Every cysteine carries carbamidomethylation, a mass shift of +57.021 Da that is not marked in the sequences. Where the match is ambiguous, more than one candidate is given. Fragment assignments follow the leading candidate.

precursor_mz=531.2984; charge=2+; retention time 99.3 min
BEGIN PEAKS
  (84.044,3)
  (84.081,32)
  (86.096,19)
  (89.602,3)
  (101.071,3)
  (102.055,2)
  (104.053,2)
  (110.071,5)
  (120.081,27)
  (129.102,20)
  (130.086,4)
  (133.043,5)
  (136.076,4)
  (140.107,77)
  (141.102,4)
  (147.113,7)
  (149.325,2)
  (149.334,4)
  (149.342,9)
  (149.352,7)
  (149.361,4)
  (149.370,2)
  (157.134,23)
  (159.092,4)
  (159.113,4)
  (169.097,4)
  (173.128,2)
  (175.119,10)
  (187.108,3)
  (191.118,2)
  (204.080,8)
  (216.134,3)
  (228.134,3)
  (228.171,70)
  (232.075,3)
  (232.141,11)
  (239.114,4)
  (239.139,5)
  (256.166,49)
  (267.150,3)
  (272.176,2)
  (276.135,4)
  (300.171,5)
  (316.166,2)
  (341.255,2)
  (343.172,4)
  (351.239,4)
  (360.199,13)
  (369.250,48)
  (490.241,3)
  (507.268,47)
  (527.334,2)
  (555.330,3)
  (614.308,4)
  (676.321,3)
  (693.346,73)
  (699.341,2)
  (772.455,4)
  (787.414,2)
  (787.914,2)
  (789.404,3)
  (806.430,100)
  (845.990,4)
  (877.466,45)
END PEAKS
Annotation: 806.430 y6; 693.346 y5; 228.171 a2; 256.166 b2; 369.250 b3; 507.268 y4; 877.466 y7; 120.081 imm. F; 157.134 a1; 86.096 imm. L/I; 360.199 y3; 232.141 y2; 175.119 y1; 239.139 b2-NH3; 300.171 internal LW; 159.092 imm. W; 276.135 internal FQ; 351.239 b3-H2O; 343.172 y3-NH3; 676.321 y5-NH3; 789.404 y6-NH3; 84.044 imm. Q-NH3; 490.241 y4-NH3; 101.071 imm. Q; 555.330 b4; 527.334 a4; 341.255 a3; 272.176 internal LW-CO
Ranked matches:
- K[+56.0262]ALWFQGR, highly likely, 85%
Modified residues: propionylation on K1 | Formula: C51H76N14O11 | Mass error: +0.4 ppm | Share of listed intensity explained: 70% | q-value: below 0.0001 | Source protein: Matrin-3 (MATR3, P43243) | Neutral mass: 1060.582 Da | Order taken from the database: none

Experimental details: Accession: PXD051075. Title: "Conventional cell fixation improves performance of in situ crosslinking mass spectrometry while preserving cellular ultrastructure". Species listed for the study: Escherichia coli and Homo sapiens. Sample conditions: strain: A549; material: cells; treatment: no fixation; dose: 1 mM labeling reagent; time: 30 min labeling; medium: Ham's F-12K with 10% FBS. The protease here was trypsin. Instrument: Orbitrap Eclipse, HCD.